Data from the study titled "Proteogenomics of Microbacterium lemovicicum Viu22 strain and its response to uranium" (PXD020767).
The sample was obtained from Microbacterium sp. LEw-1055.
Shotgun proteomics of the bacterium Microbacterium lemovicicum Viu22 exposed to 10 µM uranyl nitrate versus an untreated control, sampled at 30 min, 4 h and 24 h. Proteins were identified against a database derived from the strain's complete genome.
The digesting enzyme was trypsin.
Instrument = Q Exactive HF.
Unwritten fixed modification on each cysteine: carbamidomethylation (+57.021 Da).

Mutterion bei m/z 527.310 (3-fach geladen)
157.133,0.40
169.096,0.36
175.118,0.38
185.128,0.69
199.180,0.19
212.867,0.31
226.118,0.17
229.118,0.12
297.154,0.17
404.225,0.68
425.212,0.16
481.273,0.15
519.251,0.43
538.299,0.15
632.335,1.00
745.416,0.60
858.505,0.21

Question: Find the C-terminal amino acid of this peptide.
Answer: R, that is, arginine.

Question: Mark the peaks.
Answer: a(2) 157.133; internal PA 169.096; y(1) 175.118; b(2) 185.128; internal PAG 226.118; internal ID 229.118; internal PAGA 297.154; y(3) 404.225; internal PAGAQ 425.212; y(4) 519.251; internal PAGAQL 538.299; y(5) 632.335; y(6) 745.416; y(7) 858.505

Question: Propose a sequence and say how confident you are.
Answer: IALPAGAQLIIDTQR
Chance of being right: 99%

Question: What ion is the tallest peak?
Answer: Peak at m/z 632.335, assigned y(5): the last 5 residues (IDTQR), charge 1+.

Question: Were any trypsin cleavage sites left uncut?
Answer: There are none.

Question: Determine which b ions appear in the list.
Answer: b2.